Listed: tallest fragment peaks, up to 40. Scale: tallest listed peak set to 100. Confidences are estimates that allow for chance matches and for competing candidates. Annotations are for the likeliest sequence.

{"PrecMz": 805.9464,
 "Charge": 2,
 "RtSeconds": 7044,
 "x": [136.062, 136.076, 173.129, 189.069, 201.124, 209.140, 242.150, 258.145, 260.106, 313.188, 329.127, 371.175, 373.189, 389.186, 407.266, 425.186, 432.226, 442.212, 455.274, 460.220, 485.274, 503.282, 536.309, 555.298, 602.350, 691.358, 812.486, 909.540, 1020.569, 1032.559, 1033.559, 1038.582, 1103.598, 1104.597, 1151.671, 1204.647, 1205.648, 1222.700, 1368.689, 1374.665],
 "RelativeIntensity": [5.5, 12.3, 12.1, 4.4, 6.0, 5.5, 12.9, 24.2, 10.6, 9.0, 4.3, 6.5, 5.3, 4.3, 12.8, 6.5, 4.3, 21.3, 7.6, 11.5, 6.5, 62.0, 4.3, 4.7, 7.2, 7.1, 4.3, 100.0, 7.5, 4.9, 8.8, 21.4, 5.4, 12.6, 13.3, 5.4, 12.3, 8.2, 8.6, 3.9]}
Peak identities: 503.282 y5 | 602.350 y6 +V | 812.486 y8 +PL | 909.540 y9 +P | 455.274 y9(2+) | 1038.582 y10 +E | 1151.671 y11 +I | 1222.700 y12 +A | 201.124 b2 +SI | 258.145 b3 +G | 389.186 b4 +M | 460.220 b5 +A | 485.274 y5-H2O | 1020.569 y10-H2O | 371.175 b4-H2O | 442.212 b5-H2O | 555.298 b6-H2O | 173.129 a2 | 432.226 a5 | 189.069 internal-GM | 260.106 internal-GMA | 373.189 internal-IGMA | 407.266 internal-PPLV
Hits:
  SIGMAIEPPLVPTTGK (0.99)
PTMs: none; Elemental formula: C72H123N17O22S; Calculated monoisotopic mass: 1609.8749 Da; Error: +2.1 ppm; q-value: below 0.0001; Order not shown by the fragments: S1-I2, P9-L10, P12-K16

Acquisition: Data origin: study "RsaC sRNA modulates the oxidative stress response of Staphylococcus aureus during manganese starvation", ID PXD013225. Material from Staphylococcus aureus was analysed. The sample: material: cytoplasmic proteins; method: label-free nanoLC-MS/MS. Peptides were produced with trypsin as the protease.